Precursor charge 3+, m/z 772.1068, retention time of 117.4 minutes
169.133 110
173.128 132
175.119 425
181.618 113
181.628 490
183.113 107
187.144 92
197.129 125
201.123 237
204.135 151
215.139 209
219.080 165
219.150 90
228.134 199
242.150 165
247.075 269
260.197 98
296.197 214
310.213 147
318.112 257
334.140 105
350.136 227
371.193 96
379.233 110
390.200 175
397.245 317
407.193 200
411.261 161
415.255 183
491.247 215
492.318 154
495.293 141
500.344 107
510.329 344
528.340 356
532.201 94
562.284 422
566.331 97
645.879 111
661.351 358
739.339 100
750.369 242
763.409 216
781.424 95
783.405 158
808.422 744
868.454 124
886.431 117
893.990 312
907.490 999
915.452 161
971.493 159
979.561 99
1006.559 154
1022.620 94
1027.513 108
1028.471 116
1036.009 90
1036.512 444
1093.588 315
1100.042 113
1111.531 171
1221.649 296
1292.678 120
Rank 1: VTLTLPVLNAAQSVVFVATGEGK, almost certain
Modified residues: none | Chemical formula: C105H176N26O32 | Theoretical neutral mass: 2313.2944 Da | Intensity explained: 57% | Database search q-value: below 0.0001
Fragment matches:
169.133  internal PV-CO
173.128  a2
183.113  b2-H2O
187.144  internal TL-CO
197.129  internal PV
201.123  b2
204.135  y2
215.139  internal TL
228.134  internal LN
296.197  b3-H2O
310.213  internal LPV
390.200  y4
397.245  b4-H2O
411.261  internal TLPV
415.255  b4
491.247  y5
495.293  internal PVLNA
500.344  a5
510.329  b5-H2O
528.340  b5
562.284  y6
566.331  internal PVLNAA
661.351  y7
808.422  y8
893.990  y18²⁺
907.490  y9
1006.559  y10
1022.620  b10
1093.588  y11
1221.649  y12
1292.678  y13

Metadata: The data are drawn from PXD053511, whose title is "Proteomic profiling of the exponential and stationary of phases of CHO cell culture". The biological material was derived from Cricetulus griseus. Digestion of the proteins employed trypsin. Instrument = Orbitrap Eclipse; fragmentation = HCD.